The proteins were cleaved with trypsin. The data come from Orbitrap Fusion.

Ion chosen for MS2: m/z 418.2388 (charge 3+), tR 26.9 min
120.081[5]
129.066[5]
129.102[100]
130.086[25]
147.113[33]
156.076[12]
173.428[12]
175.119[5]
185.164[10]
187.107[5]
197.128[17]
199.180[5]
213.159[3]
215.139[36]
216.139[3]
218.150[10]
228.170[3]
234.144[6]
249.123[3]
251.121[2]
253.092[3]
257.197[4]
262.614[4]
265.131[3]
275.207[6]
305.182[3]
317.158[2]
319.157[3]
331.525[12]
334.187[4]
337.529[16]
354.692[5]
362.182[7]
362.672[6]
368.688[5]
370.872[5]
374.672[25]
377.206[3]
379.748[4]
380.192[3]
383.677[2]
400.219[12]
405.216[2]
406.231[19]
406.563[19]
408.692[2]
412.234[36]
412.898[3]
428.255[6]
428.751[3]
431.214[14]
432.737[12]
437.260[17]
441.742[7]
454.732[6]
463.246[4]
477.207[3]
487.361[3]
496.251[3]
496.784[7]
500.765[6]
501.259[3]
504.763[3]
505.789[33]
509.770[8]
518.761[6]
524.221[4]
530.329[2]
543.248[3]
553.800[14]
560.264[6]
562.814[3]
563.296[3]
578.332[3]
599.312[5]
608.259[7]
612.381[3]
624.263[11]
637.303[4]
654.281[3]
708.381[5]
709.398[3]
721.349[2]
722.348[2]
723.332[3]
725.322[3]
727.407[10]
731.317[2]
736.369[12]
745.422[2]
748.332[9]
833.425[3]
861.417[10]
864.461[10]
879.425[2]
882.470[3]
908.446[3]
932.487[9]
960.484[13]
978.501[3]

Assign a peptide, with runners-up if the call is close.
{"EIHDRDLVKK": "99%"}

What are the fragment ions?
y1-H2O at 129.102; a2 at 215.139; p-H2O+++ at 412.234; y8++ at 505.789; y1 at 147.113; y1-NH3 at 130.086; b6-H2O++ at 374.672; y7++ at 437.260; y8+++ at 337.529; b7-H2O++ at 431.214; b9++ at 553.800; b8-H2O at 960.484; b7-H2O at 861.417; b6-H2O at 748.332; y8-H2O++ at 496.784; b3-H2O at 362.182; y7-H2O++ at 428.255; y2 at 275.207; y2-H2O at 257.197; int HDRD at 524.221; y6++ at 379.748; y7-NH3++ at 428.751; b8 at 978.501; b3 at 380.192; y4 at 487.361; b4-H2O at 477.207; b5-H2O++ at 317.158; b7 at 879.425; b6++ at 383.677